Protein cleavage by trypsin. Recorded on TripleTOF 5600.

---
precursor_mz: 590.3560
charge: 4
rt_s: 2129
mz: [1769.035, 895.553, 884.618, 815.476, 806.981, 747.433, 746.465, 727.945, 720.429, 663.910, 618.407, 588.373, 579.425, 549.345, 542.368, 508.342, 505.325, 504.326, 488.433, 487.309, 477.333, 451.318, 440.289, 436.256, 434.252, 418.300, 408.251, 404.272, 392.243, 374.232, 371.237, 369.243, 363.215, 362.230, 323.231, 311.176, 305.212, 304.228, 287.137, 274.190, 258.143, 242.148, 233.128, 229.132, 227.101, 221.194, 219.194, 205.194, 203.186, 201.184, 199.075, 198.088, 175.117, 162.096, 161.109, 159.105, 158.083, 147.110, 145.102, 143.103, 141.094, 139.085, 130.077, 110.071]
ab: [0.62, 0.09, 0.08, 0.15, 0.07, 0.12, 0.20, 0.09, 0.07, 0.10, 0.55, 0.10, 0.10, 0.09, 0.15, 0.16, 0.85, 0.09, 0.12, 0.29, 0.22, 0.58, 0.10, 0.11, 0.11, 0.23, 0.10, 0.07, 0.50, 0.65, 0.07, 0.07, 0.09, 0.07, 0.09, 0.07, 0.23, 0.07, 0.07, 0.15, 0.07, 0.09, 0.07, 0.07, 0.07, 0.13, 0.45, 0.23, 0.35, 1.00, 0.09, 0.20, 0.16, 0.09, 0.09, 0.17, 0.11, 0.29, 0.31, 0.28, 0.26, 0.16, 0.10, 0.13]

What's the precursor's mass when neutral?
Multiplying (m/z − 1.00728) by 4 gives a neutral mass of 2357.395 Da.

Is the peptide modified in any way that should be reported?
Yes, it has an iTRAQ 8-plex tag on the N-terminus, an iTRAQ 8-plex tag on K12 and an iTRAQ 8-plex tag on K13.

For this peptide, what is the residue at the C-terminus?
Lysine, written K.

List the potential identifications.
(+304.21)-SIIQSAQQDSIK(+304.21)K(+304.21)
Est. probability: 0.99
Other contenders: -

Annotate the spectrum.
tag ion	305.212
b1	392.243
y1	451.318
a2	477.333
b2-H2O	487.309
b2	505.325
y4(2+)	542.368
b3	618.407
y6(2+)	663.910
y7(2+)	727.945
b4	746.465
y9(2+)	806.981

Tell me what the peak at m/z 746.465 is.
At m/z 746.465: b4, corresponding to the first 4 residues (SIIQ), charge 1+.